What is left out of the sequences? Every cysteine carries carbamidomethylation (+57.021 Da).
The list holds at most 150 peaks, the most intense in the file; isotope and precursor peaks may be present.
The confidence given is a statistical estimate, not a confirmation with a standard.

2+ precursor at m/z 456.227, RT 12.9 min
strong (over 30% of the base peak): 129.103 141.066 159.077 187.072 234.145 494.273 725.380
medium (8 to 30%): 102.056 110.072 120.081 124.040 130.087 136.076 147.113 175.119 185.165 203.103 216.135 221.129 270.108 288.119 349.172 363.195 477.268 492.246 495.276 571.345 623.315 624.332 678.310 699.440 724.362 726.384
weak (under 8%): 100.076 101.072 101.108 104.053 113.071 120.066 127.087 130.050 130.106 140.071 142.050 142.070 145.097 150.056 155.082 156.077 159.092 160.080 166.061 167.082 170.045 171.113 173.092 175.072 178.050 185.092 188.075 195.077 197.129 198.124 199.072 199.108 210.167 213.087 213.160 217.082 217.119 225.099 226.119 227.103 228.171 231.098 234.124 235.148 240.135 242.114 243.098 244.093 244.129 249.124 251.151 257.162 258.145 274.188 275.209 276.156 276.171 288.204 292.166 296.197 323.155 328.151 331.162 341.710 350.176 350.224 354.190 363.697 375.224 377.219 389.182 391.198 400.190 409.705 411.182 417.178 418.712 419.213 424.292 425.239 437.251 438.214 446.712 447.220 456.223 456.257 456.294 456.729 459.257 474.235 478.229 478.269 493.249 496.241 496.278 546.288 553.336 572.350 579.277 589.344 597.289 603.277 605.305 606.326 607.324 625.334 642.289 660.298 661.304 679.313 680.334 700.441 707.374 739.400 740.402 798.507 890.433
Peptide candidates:
1) GETFKDSK 99%
Modifications: none; Explained intensity: 58%; Cleavages seen: 6 of 7; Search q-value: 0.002; Protein match: Protein disulfide-isomerase (LOC116295368, A0A6P8I2E5); Position in protein: 408-415; Cleavage: one end was not made by the enzyme; Order taken from the database: G1-E2
Fragment matches: 101.108 (imm K) | 102.056 (imm E) | 120.081 (imm F) | 129.103 (y1-H2O) | 130.087 (y1-NH3) | 130.106 (y1-H2O 13C) | 147.113 (y1) | 159.077 (a2) | 160.080 (a2 13C) | 187.072 (b2) | 188.075 (b2 13C) | 203.103 (int. ET-CO) | 213.087 (int. ET-H2O) | 216.135 (y2-H2O) | 217.119 (y2-NH3) | 221.129 (int. TF-CO) | 231.098 (int. ET) | 234.145 (y2) | 235.148 (y2 13C) | 244.129 (int. KD) | 249.124 (int. TF) | 270.108 (b3-H2O) | 276.171 (int. FK) | 288.119 (b3) | 331.162 (y3-H2O) | 349.172 (y3) | 350.176 (y3 13C) | 354.190 (y6-H2O++) | 363.195 (y6++) | 363.697 (y6++ 13C) | 377.219 (int. TFK) | 391.198 (int. FKD) | 417.178 (b4-H2O) | 418.712 (y7-H2O++) | 419.213 (y7-H2O++ 13C) | 447.220 (prec-H2O++) | 459.257 (y4-H2O) | 477.268 (y4) | 478.229 (int. FKDS) | 478.269 (y4 13C) | 492.246 (int. TFKD) | 493.249 (int. TFKD 13C) | 606.326 (y5-H2O) | 607.324 (y5-H2O 13C) | 624.332 (y5) | 625.334 (y5 13C) | 660.298 (b6-H2O) | 661.304 (b6-H2O 13C) | 678.310 (b6) | 679.313 (b6 13C) | 707.374 (y6-H2O) | 725.380 (y6) | 726.384 (y6 13C)

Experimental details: The sample was prepared from Actinia fragacea. Recorded for this sample: extract: SDT buffer protein extract, trypsin digest. Cleavage enzyme: trypsin. Setup: Q Exactive HF, HCD.